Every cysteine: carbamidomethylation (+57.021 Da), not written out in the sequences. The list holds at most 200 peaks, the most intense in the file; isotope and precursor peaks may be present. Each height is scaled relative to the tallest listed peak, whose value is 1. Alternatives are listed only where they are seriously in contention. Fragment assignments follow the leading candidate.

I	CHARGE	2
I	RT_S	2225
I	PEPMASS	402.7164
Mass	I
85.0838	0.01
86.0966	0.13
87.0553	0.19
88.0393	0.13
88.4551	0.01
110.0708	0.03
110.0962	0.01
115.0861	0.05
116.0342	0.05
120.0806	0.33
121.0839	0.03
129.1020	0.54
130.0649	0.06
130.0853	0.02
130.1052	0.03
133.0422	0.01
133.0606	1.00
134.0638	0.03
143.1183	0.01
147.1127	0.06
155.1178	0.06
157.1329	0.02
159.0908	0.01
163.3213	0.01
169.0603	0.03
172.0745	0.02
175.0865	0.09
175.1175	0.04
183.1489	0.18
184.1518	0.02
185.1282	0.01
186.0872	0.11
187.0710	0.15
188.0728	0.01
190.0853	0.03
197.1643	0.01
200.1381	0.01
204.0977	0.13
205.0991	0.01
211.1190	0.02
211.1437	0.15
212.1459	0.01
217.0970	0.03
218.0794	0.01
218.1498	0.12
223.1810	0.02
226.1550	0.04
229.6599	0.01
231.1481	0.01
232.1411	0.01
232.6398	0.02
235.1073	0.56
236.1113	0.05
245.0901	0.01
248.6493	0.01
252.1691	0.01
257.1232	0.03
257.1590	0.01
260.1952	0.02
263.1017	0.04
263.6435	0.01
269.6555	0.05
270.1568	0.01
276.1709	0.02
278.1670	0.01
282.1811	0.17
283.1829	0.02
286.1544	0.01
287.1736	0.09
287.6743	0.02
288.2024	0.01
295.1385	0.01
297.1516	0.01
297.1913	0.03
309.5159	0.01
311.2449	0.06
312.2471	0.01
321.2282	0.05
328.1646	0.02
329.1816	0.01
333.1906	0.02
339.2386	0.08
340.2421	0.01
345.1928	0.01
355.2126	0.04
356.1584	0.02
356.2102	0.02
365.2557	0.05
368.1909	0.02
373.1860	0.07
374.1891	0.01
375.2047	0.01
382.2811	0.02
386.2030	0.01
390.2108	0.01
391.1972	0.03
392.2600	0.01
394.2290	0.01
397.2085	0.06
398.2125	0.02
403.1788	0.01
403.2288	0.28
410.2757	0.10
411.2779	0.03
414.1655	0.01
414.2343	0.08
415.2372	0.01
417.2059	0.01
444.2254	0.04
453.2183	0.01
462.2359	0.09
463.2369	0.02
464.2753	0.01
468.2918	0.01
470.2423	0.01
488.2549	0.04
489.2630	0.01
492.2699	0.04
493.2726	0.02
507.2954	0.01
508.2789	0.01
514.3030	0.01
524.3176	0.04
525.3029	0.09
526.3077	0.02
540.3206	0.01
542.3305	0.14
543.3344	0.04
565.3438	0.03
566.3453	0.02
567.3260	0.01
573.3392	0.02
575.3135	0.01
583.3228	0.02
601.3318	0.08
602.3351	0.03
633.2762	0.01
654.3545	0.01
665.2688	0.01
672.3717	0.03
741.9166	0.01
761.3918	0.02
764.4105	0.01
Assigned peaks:
mz,ion
86.0966,Imm-L/I
87.0553,Imm-N
88.0393,a1
116.0342,y1-NH3
120.0806,Imm-F
121.0839,Imm-F M+1
133.0606,y1
134.0638,y1 M+1
157.1329,internal-IA-CO
183.1489,internal-PI-CO
184.1518,internal-PI-CO M+1
185.1282,internal-IA
186.0872,y2-H2O
187.0710,y2-NH3
188.0728,y2-NH3 M+1
204.0977,y2
205.0991,y2 M+1
211.1437,internal-PI
212.1459,internal-PI M+1
226.1550,internal-KP
235.1073,a2
236.1113,a2 M+1
245.0901,b2-H2O
263.1017,b2
276.1709,internal-FK
282.1811,internal-PIA
283.1829,internal-PIA M+1
339.2386,internal-KPI
340.2421,internal-KPI M+1
373.1860,b3-H2O
374.1891,b3-H2O M+1
391.1972,b3
397.2085,y4-NH3
398.2125,y4-NH3 M+1
410.2757,internal-KPIA
411.2779,internal-KPIA M+1
414.2343,y4
415.2372,y4 M+1
470.2423,b4-H2O
488.2549,b4
489.2630,b4 M+1
525.3029,y5-NH3
526.3077,y5-NH3 M+1
542.3305,y5
543.3344,y5 M+1
573.3392,a5
583.3228,b5-H2O
601.3318,b5
602.3351,b5 M+1
654.3545,b6-H2O
672.3717,b6
Interpretation: DFKPIAN [fairly confident, 90%]
Elemental formula: C37H57N9O11
Calculated mass: 803.4178 Da
Backbone bonds with an ion: 5 of 6
Protein's organism: Cupriavidus metallidurans
Order not shown by the fragments: D1-F2

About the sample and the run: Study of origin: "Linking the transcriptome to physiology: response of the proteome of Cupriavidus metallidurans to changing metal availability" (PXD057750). The sample derives from Cupriavidus metallidurans CH34. The sample: medium: Tris-buffered mineral salt medium with sodium gluconate. The protease here was trypsin. Setup: Orbitrap Exploris 480, HCD.